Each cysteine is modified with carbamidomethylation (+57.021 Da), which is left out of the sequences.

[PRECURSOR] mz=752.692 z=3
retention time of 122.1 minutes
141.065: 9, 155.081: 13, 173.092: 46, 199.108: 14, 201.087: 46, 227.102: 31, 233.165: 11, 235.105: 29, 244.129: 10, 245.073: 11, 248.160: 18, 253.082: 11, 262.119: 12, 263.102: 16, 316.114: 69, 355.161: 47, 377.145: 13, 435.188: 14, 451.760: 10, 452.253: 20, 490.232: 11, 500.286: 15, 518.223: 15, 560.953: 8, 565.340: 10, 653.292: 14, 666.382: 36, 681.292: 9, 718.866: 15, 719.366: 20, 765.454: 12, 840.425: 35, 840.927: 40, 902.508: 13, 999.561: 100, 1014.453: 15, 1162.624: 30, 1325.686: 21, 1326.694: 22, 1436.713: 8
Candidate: AEDFNPEQYYPHVTLGFTK, probability 99%
Formula: C105H146N24O32 | Matched intensity: 86% | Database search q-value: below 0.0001 | Organism: Bdellovibrio bacteriovorus | Precursor neutral mass: 2255.054 Da | Order taken from the database: A1-E2, F4-N5, P6-Q8, G16-F17, T18-K19
Explained peaks:
- 248.16: y2
- 452.25: y4
- 565.34: y5
- 666.38: y6
- 765.45: y7
- 902.51: y8
- 451.76: y8++
- 999.56: y9
- 500.29: y9++
- 1162.62: y10
- 1325.69: y11
- 840.43: y14++
- 201.09: b2
- 316.11: b3
- 1436.71: y12-NH3
- 718.87: y12-NH3++
- 173.09: a2
- 199.11: internal PE-CO
- 227.10: internal PE
- 235.11: internal DF-CO
- 262.12: internal FN
- 263.10: internal DF
- 355.16: internal PEQ
- 377.15: internal DFN
- 518.22: internal PEQY
- 681.29: internal PEQYY
- 719.37: y12-NH3++ isotope
- 840.93: y14++ isotope
- 1326.69: y11 isotope

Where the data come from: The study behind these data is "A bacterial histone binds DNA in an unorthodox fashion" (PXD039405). Sample conditions: organism: Bdellovibrio bacteriovorus; material: cells; extract: whole cell extract; method: Q Exactive, HCD, 120 min gradient. Protease for the digest: trypsin. Note that fragmentation was by HCD.